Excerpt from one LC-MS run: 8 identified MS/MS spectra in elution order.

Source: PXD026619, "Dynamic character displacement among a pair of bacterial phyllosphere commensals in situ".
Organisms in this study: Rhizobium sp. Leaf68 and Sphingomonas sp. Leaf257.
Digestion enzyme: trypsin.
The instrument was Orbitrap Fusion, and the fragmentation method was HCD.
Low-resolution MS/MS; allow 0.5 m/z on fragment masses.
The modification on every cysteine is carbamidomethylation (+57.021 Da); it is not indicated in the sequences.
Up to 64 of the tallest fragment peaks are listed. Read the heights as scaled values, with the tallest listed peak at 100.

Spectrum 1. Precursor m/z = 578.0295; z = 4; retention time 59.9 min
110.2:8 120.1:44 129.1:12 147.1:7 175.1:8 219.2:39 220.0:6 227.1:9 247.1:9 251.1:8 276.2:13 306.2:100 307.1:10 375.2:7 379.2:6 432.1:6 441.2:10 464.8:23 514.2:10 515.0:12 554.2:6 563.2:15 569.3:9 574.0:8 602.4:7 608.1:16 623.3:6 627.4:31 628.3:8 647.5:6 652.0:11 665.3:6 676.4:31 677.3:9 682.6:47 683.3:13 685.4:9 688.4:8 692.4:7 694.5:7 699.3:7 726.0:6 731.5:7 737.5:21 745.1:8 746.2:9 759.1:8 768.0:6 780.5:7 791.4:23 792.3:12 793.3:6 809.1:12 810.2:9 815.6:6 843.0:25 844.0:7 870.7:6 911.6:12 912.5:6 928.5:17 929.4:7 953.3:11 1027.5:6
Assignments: 175.1 y1 +R, 306.2 y2 +M, 563.2 y5 +AAD, 676.4 y6 +I, 791.4 y7 +D, 1027.5 y9 +VH, 514.2 y9²⁺, 627.4 y11²⁺ +PE, 843.0 y15²⁺, 911.6 y16²⁺ +H, 608.1 y16³⁺, 688.4 y18³⁺ +QL, 737.5 y19³⁺ +F, 247.1 b2 +VF, 375.2 b3 +Q, 219.2 a2, 464.8 b8²⁺ or y8²⁺, 928.5 y8 or b8, 110.2 imm(H), 120.1 imm(F), 677.3 y6 13C, 792.3 y7 13C
Top hit: VFQLHSTDQPEVHDIAADMR
How sure: very high
Bonds covered: 12 of 19

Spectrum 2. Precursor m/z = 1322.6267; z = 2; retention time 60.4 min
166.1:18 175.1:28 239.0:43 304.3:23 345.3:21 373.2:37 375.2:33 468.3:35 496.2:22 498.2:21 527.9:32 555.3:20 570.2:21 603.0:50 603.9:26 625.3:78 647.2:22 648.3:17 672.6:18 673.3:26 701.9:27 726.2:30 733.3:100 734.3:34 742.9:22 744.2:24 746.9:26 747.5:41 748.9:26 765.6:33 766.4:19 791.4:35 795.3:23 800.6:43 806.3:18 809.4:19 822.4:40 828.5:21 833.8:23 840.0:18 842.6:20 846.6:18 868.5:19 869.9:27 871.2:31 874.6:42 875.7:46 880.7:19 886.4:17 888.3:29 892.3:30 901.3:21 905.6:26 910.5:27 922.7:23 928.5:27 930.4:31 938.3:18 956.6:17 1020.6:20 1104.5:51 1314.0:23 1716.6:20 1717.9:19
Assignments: 175.1 y1 +R, 304.3 y2 +E, 375.2 y3 +A, 747.5 y7, 846.6 y8 +V, 1104.5 y11 +GNS, 1716.6 y18, 239.0 b2 +HT, 496.2 b5 +TGV, 625.3 b6 +E, 726.2 b7 +T, 928.5 b9 +TT, 673.3 y6-NH3, 828.5 y8-H2O, 809.4 b8-H2O, 910.5 b9-H2O
Top hit: HTTGVETTTGPLGAGCGNSVGMAIAER
How sure: high
Bonds covered: 11 of 26

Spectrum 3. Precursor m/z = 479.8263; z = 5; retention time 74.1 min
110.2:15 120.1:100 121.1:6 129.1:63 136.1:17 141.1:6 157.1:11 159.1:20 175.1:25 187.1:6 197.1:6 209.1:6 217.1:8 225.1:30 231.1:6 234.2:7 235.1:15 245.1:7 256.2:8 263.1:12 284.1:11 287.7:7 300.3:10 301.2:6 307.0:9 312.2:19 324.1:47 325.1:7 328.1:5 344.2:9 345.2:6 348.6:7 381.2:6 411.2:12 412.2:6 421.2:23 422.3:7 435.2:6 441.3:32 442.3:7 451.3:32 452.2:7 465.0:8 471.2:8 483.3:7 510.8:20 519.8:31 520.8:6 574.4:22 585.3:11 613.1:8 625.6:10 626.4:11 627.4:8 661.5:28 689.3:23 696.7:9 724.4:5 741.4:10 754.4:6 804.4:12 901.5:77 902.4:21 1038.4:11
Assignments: 175.1 y1 +R, 312.2 y2 +H, 411.2 y3 +V, 574.4 y4 +Y, 287.7 y4²⁺, 689.3 y5 +D, 804.4 y6 +D, 901.5 y7 +P, 451.3 y7²⁺, 1038.4 y8 +H, 519.8 y8²⁺, 613.1 y9²⁺ +W, 661.5 y10²⁺ +P, 441.3 y10³⁺, 696.7 y11²⁺ +A, 465.0 y11³⁺, 754.4 y12²⁺ +D, 381.2 b4, 741.4 b7 +VFN, 724.4 b7-NH3, 129.1 a2, 110.2 imm(H), 120.1 imm(F), 136.1 imm(Y), 159.1 imm(W), 902.4 y7 13C
Top hit: GVSHVFNFDAPWHPDDYVHR
How sure: very high
Bonds covered: 14 of 19

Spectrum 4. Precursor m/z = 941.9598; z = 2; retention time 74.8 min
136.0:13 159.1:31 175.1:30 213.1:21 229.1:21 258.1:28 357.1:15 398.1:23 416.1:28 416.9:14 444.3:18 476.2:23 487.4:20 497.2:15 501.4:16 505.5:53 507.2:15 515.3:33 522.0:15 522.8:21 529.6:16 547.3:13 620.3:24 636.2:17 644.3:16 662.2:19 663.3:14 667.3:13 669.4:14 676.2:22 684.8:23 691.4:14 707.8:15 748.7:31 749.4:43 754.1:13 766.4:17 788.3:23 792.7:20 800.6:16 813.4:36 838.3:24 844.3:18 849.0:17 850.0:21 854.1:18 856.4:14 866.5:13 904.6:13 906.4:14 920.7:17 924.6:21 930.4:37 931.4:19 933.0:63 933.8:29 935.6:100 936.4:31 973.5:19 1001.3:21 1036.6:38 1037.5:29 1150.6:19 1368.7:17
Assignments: 175.1 y1 +R, 505.5 y4 +MAK, 620.3 y5 +D, 691.4 y6 +A, 838.3 y7 +F, 935.6 y8 +P, 1036.6 y9 +T, 1150.6 y10 +N, 1368.7 y12 +FA, 684.8 y12²⁺, 748.7 y14²⁺ +GA, 813.4 y15²⁺ +E, 159.1 b2 +SA, 258.1 b3 +V, 444.3 b5 +EG, 515.3 b6 +A, 662.2 b7 +F, 497.2 b6-H2O, 644.3 b7-H2O, 930.4 b10-H2O, 933.0 parent-H2O²⁺, 936.4 y8 13C, 1037.5 y9 13C
Top hit: SAVEGAFANTPFADMAKR
How sure: very high
Bonds covered: 14 of 17

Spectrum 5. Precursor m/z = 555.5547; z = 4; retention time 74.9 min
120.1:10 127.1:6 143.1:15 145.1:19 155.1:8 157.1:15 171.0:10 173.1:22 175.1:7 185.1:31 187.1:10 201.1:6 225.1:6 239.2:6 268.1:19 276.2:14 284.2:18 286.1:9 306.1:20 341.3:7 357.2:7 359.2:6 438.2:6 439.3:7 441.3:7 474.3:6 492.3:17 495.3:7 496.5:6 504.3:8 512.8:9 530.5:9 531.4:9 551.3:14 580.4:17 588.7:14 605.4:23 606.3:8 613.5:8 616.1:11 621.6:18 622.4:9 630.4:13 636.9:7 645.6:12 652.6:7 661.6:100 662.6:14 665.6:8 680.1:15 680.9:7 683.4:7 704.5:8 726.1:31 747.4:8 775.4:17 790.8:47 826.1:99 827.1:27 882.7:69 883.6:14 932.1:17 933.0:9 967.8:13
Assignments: 175.1 y1 +R, 306.1 y2 +M, 492.3 y4 +GE, 605.4 y5 +L, 704.5 y6 +V, 775.4 y7 +A, 661.6 y12²⁺, 726.1 y13²⁺ +E, 790.8 y14²⁺ +E, 826.1 y15²⁺ +A, 882.7 y16²⁺ +L, 588.7 y16³⁺, 932.1 y17²⁺ +V, 967.8 y18²⁺ +A, 645.6 y18³⁺, 173.1 b2 +AT, 286.1 b3 +L, 357.2 b4 +A, 157.1 y1-H2O, 474.3 y4-H2O, 155.1 b2-H2O, 268.1 b3-H2O, 145.1 a2, 606.3 y5 13C
Top hit: ATLAVLAEEPGRHVAVLGEMR
How sure: very high
Bonds covered: 14 of 20

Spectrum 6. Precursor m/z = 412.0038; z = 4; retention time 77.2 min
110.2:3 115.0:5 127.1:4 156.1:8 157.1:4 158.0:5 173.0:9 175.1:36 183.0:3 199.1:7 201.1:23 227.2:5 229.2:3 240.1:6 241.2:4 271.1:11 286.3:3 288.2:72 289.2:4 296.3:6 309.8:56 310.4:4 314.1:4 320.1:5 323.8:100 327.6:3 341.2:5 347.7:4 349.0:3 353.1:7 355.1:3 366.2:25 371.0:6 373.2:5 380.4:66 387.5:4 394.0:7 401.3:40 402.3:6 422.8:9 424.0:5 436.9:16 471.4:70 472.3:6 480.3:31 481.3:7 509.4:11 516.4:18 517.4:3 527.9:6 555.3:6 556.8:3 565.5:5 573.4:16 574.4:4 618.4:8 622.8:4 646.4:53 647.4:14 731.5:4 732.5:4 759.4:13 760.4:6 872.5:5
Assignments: 175.1 y1 +R, 288.2 y2 +I, 401.3 y3 +I, 201.1 y3²⁺, 516.4 y4 +D, 573.4 y5 +G, 387.5 y7²⁺ +SL, 341.2 b3 +LAR, 509.4 b5 +PA, 646.4 b6 +H, 323.8 b6²⁺, 759.4 b7 +L, 380.4 b7²⁺, 872.5 b8 +I, 436.9 b8²⁺, 480.3 b9²⁺ +S, 565.5 b11²⁺ +LG, 622.8 b12²⁺ +D, 271.1 y2-NH3, 555.3 y5-H2O, 471.4 b9-H2O²⁺, 618.4 a6, 110.2 imm(H), 402.3 y3 13C, 517.4 y4 13C, 574.4 y5 13C, 647.4 b6 13C, 760.4 b7 13C
Top hit: LARPAHLISLGDIIR
How sure: very high
Bonds covered: 11 of 14

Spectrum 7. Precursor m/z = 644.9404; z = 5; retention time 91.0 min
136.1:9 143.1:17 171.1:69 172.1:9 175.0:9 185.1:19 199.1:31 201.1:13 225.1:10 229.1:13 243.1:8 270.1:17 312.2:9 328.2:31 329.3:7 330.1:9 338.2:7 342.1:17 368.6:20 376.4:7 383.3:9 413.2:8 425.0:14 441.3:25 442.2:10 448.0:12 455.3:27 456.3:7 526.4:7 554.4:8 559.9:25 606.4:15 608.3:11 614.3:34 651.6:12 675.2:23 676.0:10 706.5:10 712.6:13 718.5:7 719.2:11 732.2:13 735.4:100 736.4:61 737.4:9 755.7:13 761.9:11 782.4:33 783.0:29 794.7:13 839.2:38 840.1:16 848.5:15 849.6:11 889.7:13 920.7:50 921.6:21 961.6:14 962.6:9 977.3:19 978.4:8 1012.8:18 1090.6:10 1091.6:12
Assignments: 175.0 y1 +R, 448.0 y7²⁺, 606.4 y10²⁺ +SDD, 782.4 y13²⁺ +TNH, 839.2 y14²⁺ +L, 920.7 y15²⁺ +Y, 614.3 y15³⁺, 977.3 y16²⁺ +L, 1012.8 y17²⁺ +A, 718.5 y18³⁺ +E, 794.7 y20³⁺ +VE, 171.1 b2 +VA, 270.1 b3 +V, 383.3 b4 +I, 554.4 b7 +GGG, 143.1 a2, 526.4 a7, 136.1 imm(Y)
Top hit: VAVIGGGNTAVEEALYLTNHSDDVTLIHRR
How sure: very high
Bonds covered: 14 of 29

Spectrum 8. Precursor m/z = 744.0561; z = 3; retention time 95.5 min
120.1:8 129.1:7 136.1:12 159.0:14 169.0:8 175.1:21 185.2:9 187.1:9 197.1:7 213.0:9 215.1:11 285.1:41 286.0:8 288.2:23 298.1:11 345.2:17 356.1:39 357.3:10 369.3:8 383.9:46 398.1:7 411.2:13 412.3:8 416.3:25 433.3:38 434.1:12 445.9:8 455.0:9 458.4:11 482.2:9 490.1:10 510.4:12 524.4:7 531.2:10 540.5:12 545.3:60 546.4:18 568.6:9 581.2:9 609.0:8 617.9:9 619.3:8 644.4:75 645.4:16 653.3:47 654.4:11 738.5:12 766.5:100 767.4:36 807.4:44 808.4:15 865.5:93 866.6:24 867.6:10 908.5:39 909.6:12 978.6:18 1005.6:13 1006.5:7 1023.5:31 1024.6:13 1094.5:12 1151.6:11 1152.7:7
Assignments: 175.1 y1 +R, 288.2 y2 +L, 416.3 y3 +Q, 545.3 y4 +E, 644.4 y5 +V, 807.4 y6 +Y, 908.5 y7 +T, 455.0 y7²⁺, 1023.5 y8 +D, 1094.5 y9 +A, 1151.6 y10 +G, 285.1 b2 +FH, 356.1 b3 +A, 524.4 b5 +PA, 653.3 b6 +E, 766.5 b7 +I, 383.9 b7²⁺, 865.5 b8 +V, 433.3 b8²⁺, 978.6 b9 +L, 490.1 b9²⁺, 540.5 b10²⁺ +T, 1005.6 y8-H2O, 617.9 y11-H2O²⁺, 120.1 imm(F), 136.1 imm(Y), 357.3 b3 13C, 546.4 y4 13C, 645.4 y5 13C, 654.4 b6 13C, 767.4 b7 13C, 808.4 y6 13C, 866.6 b8 13C, 909.6 y7 13C, 1024.6 y8 13C, 1152.7 y10 13C
Top hit: FHAPAEIVLTGADTYVEQLR
How sure: very high
Bonds covered: 17 of 19